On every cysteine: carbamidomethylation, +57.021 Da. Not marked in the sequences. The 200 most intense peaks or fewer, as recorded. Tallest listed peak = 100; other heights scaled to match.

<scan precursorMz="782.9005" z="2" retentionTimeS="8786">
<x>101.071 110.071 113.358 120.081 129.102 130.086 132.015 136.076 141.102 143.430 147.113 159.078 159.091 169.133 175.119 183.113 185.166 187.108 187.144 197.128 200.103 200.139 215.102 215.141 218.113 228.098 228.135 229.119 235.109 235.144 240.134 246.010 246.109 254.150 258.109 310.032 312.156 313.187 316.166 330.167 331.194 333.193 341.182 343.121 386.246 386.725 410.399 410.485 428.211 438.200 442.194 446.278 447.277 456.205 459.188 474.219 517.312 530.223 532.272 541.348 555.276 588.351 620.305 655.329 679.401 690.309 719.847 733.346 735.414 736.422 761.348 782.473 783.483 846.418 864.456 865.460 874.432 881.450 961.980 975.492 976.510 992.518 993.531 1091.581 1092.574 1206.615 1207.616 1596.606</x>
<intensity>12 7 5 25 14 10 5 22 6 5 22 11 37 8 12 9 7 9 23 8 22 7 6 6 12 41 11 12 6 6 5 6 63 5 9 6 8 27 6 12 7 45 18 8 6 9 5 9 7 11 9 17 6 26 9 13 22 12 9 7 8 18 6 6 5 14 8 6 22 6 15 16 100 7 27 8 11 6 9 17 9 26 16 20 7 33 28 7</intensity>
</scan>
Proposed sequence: SGTIDVQEFAALWK - almost certain, 99%
Mods: none; Molecular formula: C72H109N17O22; Calculated mass: 1563.7933 Da; Mass error: -4.4 ppm; Share of listed intensity explained: 58%; Backbone bonds with an ion: 11 of 13; Protein match: Peflin (DPMN_024587, A0A9D4LMS8); Neutral mass: 1563.786 Da; Order taken from the database: S1-T3
Assigned peaks: {"147.11": "y1", "333.19": "y2", "446.28": "y3", "517.31": "y4", "588.35": "y5", "735.41": "y6", "864.46": "y7", "992.52": "y8", "1091.58": "y9", "1206.62": "y10", "246.11": "b3", "474.22": "b5", "129.10": "y1-H2O", "130.09": "y1-NH3", "316.17": "y2-NH3", "975.49": "y8-NH3", "228.10": "b3-H2O", "341.18": "b4-H2O", "456.21": "b5-H2O", "555.28": "b6-H2O", "218.11": "a3", "159.08": "int(GT)", "187.11": "int(DV-CO)", "187.14": "int(TI-CO)", "197.13": "int(TI-H2O)", "200.14": "int(VQ-CO)", "215.10": "int(DV)", "215.14": "int(TI)", "228.14": "int(VQ)", "229.12": "int(ID)", "258.11": "int(QE)", "312.16": "int(TID-H2O)", "330.17": "int(TID)", "101.07": "imm. Q", "120.08": "imm. F", "159.09": "imm. W", "447.28": "y3 isotope", "736.42": "y6 isotope", "865.46": "y7 isotope", "1092.57": "y9 isotope", "1207.62": "y10 isotope"}

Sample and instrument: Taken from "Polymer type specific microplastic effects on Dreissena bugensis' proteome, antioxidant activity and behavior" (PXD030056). Sample origin: Dreissena rostriformis bugensis. The protease used was trypsin. Acquisition was done on Q Exactive HF-X.